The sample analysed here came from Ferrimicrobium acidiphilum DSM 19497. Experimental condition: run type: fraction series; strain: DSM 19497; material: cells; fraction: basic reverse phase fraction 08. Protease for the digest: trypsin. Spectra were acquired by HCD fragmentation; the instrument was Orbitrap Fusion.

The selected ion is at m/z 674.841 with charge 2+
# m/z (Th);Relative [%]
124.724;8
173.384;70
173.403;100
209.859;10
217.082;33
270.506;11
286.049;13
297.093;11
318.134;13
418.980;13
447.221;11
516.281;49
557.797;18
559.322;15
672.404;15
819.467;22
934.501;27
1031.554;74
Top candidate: SETPDFIEALAR [0.99]
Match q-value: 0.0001 | Protein match: Pca regulon regulatory protein (pcaR, A0A0D8FTL4) | Protein positions: 5-16 | Neutral mass: 1347.667 Da | Order taken from the database: S1-E2, E8-R12
Explained peaks:
ion	m/z
b2	217.08
b3	318.13
y9²⁺	516.28
y10-H2O²⁺	557.80
y5	559.32
y6	672.40
y7	819.47
y8	934.50
y9	1031.55